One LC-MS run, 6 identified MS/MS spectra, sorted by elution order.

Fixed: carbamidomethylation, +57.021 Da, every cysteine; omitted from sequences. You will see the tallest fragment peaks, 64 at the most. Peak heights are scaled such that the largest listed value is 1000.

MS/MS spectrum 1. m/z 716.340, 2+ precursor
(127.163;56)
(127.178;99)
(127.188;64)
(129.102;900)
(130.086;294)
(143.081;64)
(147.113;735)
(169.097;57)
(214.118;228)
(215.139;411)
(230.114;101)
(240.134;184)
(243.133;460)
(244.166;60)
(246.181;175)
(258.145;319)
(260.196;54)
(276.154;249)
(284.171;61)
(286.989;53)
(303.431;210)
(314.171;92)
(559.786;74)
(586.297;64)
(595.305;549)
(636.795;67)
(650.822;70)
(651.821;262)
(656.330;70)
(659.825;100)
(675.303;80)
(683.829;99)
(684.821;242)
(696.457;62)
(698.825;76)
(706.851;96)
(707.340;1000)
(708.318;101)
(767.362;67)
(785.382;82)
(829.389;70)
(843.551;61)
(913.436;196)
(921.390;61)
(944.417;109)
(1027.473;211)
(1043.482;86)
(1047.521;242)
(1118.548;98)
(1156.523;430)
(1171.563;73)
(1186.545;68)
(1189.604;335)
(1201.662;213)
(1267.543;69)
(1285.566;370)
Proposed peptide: ELAARDEQNEEK
Confidence: near certain, 99%
What each peak is: 129.102 y(1)-H2O | 130.086 y(1)-NH3 | 143.081 int. AA | 147.113 y(1) | 215.139 a(2) | 243.133 b(2) | 258.145 y(2)-H2O | 276.154 y(2) | 314.171 b(3) | 651.821 y(11)(2+) | 656.330 b(6) | 707.340 prec-H2O(2+) | 767.362 b(7)-H2O | 785.382 b(7) | 913.436 b(8) | 1027.473 b(9) | 1156.523 b(10) | 1267.543 b(11)-H2O | 1285.566 b(11)

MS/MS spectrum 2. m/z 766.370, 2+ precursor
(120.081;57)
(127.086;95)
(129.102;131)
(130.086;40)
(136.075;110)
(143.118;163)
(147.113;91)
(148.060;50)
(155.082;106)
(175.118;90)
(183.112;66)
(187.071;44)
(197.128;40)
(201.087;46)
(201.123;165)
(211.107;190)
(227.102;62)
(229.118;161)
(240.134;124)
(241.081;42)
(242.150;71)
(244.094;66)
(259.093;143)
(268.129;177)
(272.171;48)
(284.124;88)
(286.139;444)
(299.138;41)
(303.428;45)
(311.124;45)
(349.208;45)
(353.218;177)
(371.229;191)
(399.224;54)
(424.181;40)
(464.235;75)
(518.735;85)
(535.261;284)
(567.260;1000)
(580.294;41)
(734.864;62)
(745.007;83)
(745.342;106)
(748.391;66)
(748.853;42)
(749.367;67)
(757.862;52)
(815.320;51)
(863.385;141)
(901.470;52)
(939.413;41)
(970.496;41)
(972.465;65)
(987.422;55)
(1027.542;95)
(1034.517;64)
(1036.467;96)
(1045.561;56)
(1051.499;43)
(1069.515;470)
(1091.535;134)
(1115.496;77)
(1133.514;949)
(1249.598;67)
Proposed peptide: EVGIPPEQSM[+15.9949]ETAK
Confidence: very likely, 90%
What each peak is: 129.102 y(1)-H2O | 130.086 y(1)-NH3 | 147.113 y(1) | 201.123 a(2) | 211.107 b(2)-H2O | 227.102 int. PE | 229.118 b(2) | 268.129 b(3)-H2O | 286.139 b(3) | 371.229 a(4) | 399.224 b(4) | 518.735 y(9)(2+) | 535.261 y(10)-CH4SO(2+) | 567.260 y(10)(2+) | 757.862 prec-NH3(2+) | 939.413 y(8) | 972.465 y(9)-CH4SO | 1036.467 y(9) | 1069.515 y(10)-CH4SO | 1115.496 y(10)-H2O | 1133.514 y(10)

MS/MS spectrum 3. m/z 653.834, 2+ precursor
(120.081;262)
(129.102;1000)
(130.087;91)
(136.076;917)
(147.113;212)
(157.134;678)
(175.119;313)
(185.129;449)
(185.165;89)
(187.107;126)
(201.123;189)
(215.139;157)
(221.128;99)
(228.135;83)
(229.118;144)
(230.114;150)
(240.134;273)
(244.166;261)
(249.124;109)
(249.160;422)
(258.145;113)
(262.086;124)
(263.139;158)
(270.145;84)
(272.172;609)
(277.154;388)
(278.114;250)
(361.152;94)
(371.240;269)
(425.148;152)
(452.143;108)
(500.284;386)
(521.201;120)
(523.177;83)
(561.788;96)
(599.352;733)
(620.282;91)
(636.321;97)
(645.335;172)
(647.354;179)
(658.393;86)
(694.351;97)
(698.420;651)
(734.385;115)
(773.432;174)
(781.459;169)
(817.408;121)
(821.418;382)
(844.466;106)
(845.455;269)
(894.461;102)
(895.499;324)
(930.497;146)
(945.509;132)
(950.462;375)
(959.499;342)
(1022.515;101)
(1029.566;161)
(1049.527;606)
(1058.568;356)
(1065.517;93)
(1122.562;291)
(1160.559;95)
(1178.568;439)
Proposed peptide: KEVESSPFVER
Confidence: near certain, 98%
What each peak is: 120.081 imm(F) | 175.119 y(1) | 240.134 b(2)-H2O | 258.145 b(2) | 647.354 y(5) | 734.385 y(6) | 821.418 y(7) | 950.462 y(8) | 1049.527 y(9) | 1160.559 y(10)-H2O | 1178.568 y(10)

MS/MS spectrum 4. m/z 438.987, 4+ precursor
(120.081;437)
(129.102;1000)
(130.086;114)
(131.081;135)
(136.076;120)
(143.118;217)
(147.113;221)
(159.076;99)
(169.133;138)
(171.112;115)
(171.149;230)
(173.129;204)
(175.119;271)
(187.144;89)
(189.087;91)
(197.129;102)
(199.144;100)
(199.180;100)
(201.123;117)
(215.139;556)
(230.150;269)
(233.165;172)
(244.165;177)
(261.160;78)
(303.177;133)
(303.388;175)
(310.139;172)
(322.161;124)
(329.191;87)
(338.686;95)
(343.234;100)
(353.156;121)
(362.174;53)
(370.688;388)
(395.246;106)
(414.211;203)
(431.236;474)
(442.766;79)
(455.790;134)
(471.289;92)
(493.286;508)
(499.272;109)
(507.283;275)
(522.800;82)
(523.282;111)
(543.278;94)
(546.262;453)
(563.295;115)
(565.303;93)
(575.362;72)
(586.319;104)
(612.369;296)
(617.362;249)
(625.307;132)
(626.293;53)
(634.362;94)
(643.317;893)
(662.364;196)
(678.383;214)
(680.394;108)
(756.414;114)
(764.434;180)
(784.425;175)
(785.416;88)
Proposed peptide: TKIQDKEGIPPDQQR
Confidence: near certain, 99%
What each peak is: 175.119 y(1) | 230.150 b(2) | 303.177 y(2) | 310.139 int. PPD | 322.161 y(5)(2+) | 343.234 b(3) | 362.174 y(6)-NH3(2+) | 370.688 y(6)(2+) | 414.211 y(3)-NH3 | 431.236 y(3) | 471.289 b(4) | 507.283 b(9)(2+) | 546.262 y(4) | 586.319 b(5) | 625.307 y(5)-H2O | 626.293 y(5)-NH3 | 643.317 y(5)

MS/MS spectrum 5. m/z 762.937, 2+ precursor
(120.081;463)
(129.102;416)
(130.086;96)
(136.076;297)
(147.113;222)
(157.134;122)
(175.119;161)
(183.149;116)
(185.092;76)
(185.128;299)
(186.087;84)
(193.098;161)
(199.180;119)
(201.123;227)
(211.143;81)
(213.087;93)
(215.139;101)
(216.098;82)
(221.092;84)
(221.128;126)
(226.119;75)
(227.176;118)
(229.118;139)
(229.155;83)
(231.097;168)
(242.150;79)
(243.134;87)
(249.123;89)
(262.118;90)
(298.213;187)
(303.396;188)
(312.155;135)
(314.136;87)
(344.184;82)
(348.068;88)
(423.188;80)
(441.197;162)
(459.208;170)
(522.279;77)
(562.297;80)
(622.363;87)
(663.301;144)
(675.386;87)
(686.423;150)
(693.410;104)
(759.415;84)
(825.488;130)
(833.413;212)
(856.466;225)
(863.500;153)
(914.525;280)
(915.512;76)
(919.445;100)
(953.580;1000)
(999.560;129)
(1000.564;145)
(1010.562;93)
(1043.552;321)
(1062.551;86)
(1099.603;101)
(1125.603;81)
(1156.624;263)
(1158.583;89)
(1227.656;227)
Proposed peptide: ALIAGGGAPEIEVSIK
Confidence: very likely, 90%
What each peak is: 129.102 y(1)-H2O | 130.086 y(1)-NH3 | 147.113 y(1) | 157.134 a(2) | 185.128 b(2) | 298.213 b(3) | 914.525 y(8) | 1099.603 y(11) | 1156.624 y(12) | 1227.656 y(13)

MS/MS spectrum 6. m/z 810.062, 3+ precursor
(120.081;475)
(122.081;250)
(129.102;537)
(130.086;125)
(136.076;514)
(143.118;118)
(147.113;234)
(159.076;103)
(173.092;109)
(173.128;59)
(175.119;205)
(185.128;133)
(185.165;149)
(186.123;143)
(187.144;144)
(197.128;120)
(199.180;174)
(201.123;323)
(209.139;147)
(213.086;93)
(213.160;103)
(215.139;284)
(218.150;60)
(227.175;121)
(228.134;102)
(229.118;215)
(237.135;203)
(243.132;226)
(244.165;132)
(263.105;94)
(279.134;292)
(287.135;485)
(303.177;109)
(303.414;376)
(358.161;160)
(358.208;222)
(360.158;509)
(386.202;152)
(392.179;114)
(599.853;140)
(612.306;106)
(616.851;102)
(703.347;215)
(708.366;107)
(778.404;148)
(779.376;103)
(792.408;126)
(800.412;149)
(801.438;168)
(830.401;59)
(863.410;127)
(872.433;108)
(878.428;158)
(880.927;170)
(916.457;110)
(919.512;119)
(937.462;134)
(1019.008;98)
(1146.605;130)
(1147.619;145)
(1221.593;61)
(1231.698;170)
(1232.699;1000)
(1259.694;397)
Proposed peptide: DIYYITGESKDQVAHSAFVER
Confidence: very likely, 90%
What each peak is: 120.081 imm(F) | 136.076 imm(Y) | 175.119 y(1) | 201.123 a(2) | 229.118 b(2) | 287.135 y(2)-NH3 | 386.202 y(3)-NH3 | 392.179 b(3) | 708.366 y(6) | 830.401 y(15)(2+) | 880.927 y(16)(2+) | 916.457 y(8) | 937.462 y(17)(2+) | 1019.008 y(18)(2+)

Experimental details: The sample analysed here came from Stylophora pistillata. The study asks how two pocilloporid corals, Stylophora pistillata and Pocillopora damicornis, adjust their proteomes to ocean acidification. Colonies were kept for about two months in seawater at control (~480 ppm), moderate (~940 ppm) or high (~2800 ppm) pCO2, and whole-body tissue was analysed by label-free quantitative proteomics with three or more replicates per species and treatment. Sample conditions: material: whole body tissue; treatment: seawater pCO2 ~480 ppm (control); time: 62 days; medium: seawater at 28 C; method: Q Exactive HF, label-free. Peptides were produced with trypsin as the protease. The fragments were produced by HCD.